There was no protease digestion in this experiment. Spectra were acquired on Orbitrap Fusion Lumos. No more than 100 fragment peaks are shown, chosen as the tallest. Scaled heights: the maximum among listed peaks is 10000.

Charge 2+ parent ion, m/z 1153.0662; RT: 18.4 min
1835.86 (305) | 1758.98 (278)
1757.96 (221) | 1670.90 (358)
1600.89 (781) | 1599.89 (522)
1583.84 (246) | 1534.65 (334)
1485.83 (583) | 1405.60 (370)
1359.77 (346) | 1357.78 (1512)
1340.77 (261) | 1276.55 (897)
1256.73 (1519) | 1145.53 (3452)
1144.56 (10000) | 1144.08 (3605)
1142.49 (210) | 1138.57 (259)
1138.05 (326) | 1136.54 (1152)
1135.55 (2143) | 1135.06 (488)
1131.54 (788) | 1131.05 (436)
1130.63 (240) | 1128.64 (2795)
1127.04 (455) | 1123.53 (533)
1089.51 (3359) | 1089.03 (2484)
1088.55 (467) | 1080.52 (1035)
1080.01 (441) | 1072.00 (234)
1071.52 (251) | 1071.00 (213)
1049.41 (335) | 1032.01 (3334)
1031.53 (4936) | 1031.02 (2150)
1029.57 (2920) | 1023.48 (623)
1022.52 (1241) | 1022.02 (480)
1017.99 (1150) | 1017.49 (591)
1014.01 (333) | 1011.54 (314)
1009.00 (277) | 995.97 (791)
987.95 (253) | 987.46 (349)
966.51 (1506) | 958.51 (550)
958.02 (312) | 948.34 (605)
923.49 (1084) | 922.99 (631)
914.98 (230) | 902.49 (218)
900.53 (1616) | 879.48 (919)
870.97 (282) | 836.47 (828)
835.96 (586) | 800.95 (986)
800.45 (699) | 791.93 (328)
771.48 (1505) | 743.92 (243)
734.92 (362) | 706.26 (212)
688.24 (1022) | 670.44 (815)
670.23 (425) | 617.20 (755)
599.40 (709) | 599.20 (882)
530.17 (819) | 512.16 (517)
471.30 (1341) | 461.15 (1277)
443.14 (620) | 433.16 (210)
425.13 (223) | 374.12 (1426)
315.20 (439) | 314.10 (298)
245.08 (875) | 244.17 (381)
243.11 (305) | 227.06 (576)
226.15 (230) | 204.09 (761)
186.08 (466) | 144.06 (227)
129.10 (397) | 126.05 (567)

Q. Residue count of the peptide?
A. 21 amino acid residues.

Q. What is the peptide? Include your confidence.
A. [Acetyl]-SDESSSANQTKVEETAKRAPK 0.99

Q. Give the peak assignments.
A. 129.10 = y(1)-18, 226.15 = y(2)-18, 227.06 = b(2)-18, 243.11 = internal NQ, 244.17 = y(2), 245.08 = b(2), 315.20 = y(3), 374.12 = b(3), 433.16 = a(4), 443.14 = b(4)-18, 461.15 = b(4), 471.30 = y(4), 530.17 = b(5)-18, 599.40 = y(5), 617.20 = b(6)-18, 670.44 = y(6), 688.24 = b(7)-18, 706.26 = b(7), 734.92 = y(13)-17^2+, 771.48 = y(7), 791.93 = y(14)-17^2+, 800.45 = y(14)^2+, 800.95 = y(14)^2+ M+1, 835.96 = y(15)^2+, 836.47 = y(15)^2+ M+1, 870.97 = y(16)-17^2+, 879.48 = y(16)^2+, 900.53 = y(8), 922.99 = y(17)^2+, 923.49 = y(17)^2+ M+1, 948.34 = b(9), 966.51 = y(18)^2+, 987.46 = b(18)-17^2+, 995.97 = b(18)^2+, 1011.54 = y(9)-18, 1022.02 = y(19)-18^2+, 1022.52 = y(19)-17^2+, 1029.57 = y(9), 1031.02 = y(19)^2+, 1031.53 = y(19)^2+ M+1, 1049.41 = b(10), 1071.00 = b(20)-18^2+, 1080.01 = b(20)^2+, 1080.52 = b(20)^2+ M+1, 1088.55 = y(20)^2+, 1128.64 = y(10), 1144.08 = precursor-18^2+, 1144.56 = precursor-17^2+, 1256.73 = y(11), 1276.55 = b(12), 1340.77 = y(12)-17, 1357.78 = y(12), 1405.60 = b(13), 1485.83 = y(13), 1534.65 = b(14), 1599.89 = y(14), 1600.89 = y(14) M+1, 1670.90 = y(15), 1757.96 = y(16)

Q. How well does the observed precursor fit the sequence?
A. The computed m/z is 1153.0669; the error is therefore -0.7 ppm.

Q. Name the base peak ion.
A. m/z 1144.56 = precursor-17^2+; the whole peptide after loss of ammonia.

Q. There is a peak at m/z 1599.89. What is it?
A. m/z 1599.89 is y(14): the last 14 residues (NQTKVEETAKRAPK), charge 1+.